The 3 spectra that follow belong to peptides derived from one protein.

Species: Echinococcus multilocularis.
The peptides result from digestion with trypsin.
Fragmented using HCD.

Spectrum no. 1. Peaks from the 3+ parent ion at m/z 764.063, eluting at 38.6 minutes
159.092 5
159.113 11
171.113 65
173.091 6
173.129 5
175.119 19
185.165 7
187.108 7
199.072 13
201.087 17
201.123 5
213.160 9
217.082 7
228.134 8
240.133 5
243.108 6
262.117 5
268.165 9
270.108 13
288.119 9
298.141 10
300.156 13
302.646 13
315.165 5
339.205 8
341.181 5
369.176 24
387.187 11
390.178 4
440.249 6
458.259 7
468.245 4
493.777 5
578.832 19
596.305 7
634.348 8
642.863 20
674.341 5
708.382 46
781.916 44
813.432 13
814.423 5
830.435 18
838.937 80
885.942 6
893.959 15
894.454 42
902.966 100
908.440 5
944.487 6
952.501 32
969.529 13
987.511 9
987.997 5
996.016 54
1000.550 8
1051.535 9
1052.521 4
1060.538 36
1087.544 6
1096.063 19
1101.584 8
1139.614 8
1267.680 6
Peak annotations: y1 +R at 175.119, y10++ at 493.777, y12++ +GL at 578.832, y13++ +Q at 642.863, y14++ +M at 708.382, y15++ +F at 781.916, y16++ +N at 838.937, y17++ +Q at 902.966, y18++ +V at 952.501, y19++ +S at 996.016, y20++ +E at 1060.538, y21++ +A at 1096.063, b2 +VA at 171.113, b3 +E at 300.156, b4 +S at 387.187, y8-NH3 at 813.432, y10-NH3 at 969.529, y13-NH3 at 1267.680, y13-NH3++ at 634.348, y17-H2O++ at 893.959, y17-NH3++ at 894.454, y19-NH3++ at 987.511, y20-H2O++ at 1051.535, y21-NH3++ at 1087.544, b4-H2O at 369.176, b5-H2O at 468.245, b6-H2O at 596.305, int. SV-CO at 159.113, int. AE-CO at 173.091, int. SV at 187.108, int. ES-H2O at 199.072, int. AE at 201.087, int. ES at 217.082, int. VQ at 228.134, int. QN at 243.108, int. NF at 262.117, int. AES-H2O at 270.108, int. AES at 288.119, int. SVQ at 315.165, int. QNF at 390.178
Candidate sequences:
* VAESVQNFMQGLGVASGAVNRR (prob. 0.99)

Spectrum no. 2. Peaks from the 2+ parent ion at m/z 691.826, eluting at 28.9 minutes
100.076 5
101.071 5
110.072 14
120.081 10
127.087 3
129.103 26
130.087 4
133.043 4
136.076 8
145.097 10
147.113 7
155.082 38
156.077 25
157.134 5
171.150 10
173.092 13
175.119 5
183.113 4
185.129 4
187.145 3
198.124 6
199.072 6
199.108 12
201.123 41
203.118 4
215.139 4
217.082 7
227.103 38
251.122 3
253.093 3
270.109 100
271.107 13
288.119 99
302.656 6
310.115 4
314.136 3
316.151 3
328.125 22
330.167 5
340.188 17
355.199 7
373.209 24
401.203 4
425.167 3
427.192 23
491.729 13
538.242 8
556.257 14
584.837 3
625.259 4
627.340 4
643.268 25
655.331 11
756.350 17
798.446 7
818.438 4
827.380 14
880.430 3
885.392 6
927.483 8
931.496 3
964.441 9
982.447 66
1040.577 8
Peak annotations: y1 +H at 156.077, y2 +D at 271.107, y3 +G at 328.125, y4 +V at 427.192, y6 +SE at 643.268, y7 +I at 756.350, y8 +E at 885.392, y9 +P at 982.447, y9++ at 491.729, b2 +AT at 173.092, b3 +D at 288.119, b4 +I at 401.203, y2-H2O at 253.093, y3-H2O at 310.115, y6-H2O at 625.259, y9-H2O at 964.441, b2-H2O at 155.082, b3-H2O at 270.109, a2 at 145.097, a4 at 373.209, int. IS-H2O at 183.113, int. TD-H2O at 199.072, int. PE-CO at 199.108, int. IS at 201.123, int. TD at 217.082, int. PE at 227.103, int. SEV at 316.151, int. TDI at 330.167, int. IPE at 340.188, int. PEISE at 556.257, int. PEISEV at 655.331, Imm-H at 110.072
Candidate sequences:
* ATDIPEISEVGDH (prob. 0.99)

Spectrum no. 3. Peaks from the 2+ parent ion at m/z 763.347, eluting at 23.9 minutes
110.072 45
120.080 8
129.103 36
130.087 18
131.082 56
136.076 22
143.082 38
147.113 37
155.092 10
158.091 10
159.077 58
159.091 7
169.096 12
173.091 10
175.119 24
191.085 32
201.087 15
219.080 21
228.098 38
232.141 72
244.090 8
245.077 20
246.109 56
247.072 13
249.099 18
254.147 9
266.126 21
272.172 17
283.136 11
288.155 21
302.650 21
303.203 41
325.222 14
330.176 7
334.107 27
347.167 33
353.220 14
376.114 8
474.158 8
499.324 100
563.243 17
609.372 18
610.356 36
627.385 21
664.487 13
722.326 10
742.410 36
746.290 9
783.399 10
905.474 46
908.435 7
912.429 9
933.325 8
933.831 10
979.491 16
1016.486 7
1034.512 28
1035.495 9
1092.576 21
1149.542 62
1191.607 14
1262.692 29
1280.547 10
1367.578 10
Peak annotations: y1 +K at 147.113, y3 +GV at 303.203, y5 +PV at 499.324, y6 +Q at 627.385, y7 +D at 742.410, y8 +Y at 905.474, y9 +E at 1034.512, y10 +D at 1149.542, b2 +SA at 159.077, b3 +S at 246.109, y1-H2O at 129.103, y1-NH3 at 130.087, y6-NH3 at 610.356, b3-H2O at 228.098, a2 at 131.082, int. SM-CO at 191.085, int. SM at 219.080, int. DE at 245.077, int. SMD at 334.107, int. PVGV at 353.220, Imm-Y at 136.076
Candidate sequences:
* SASMDEYDQPVGVK (prob. 0.99)

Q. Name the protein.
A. Ndr (EmuJ_001065500, A0A068YLB9).

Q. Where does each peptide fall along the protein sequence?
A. VAESVQNFMQGLGVASGAVNRR (292-313), SASMDEYDQPVGVK (327-340), ATDIPEISEVGDH (353-365).

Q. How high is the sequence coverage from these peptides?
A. Coverage: 49 of 365 residues, 13%.